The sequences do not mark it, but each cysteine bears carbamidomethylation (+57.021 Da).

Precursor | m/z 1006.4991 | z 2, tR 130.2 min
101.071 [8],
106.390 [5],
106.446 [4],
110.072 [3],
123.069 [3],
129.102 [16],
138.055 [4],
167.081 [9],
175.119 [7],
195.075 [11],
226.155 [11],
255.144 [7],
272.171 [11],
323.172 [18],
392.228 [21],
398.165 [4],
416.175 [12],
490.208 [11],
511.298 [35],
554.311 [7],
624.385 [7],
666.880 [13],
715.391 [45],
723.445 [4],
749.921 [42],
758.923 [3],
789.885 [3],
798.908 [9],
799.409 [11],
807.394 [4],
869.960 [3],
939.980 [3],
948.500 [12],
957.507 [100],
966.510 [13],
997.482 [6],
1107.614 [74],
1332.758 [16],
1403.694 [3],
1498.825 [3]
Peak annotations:
175.119: y1 +R
272.171: y2 +P
511.298: y5 +PAA
624.385: y6 +I
723.445: y7 +V
1107.614: y11
554.311: y11++
1332.758: y13 +PK
666.880: y13++
798.908: y15++ +PS[Phospho]
416.175: b4
255.144: y2-NH3
1498.825: y15-H3PO4
749.921: y15-H3PO4++
398.165: b4-H2O
807.394: b8-H3PO4
1403.694: b14-H3PO4
957.507: prec-H3PO4++
997.482: prec-H2O++
226.155: internal PK
490.208: internal PS[Phospho]PK
101.071: imm. Q
799.409: y15++ isotope
Top hit: ASQEPS[Phospho]PKPGTEVIPAAPR - strong, 90%
Formula: C84H139N24O31P
Theoretical neutral mass: 2010.9776 Da
Mass error: +3.0 ppm
Bond coverage: 8 of 18
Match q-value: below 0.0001
Source protein: FLYWCH family member 2 (FLYWCH2, Q96CP2)
Observed mass: 2010.984 Da
Residues whose order the peaks leave open: A1-E4, P5-S6, P7-K8, P9-E12, P15-A17

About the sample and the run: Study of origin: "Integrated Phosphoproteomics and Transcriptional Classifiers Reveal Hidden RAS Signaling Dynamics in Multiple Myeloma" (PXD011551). Sample origin: Homo sapiens. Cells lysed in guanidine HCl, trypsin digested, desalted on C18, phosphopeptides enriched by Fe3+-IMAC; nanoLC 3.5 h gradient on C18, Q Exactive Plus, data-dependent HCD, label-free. Sample details: health: multiple myeloma; strain: AMO-1; extract: phosphopeptide enrichment (Fe3+-IMAC). Digested with trypsin. Precursors were fragmented using HCD; instrument: Q Exactive Plus.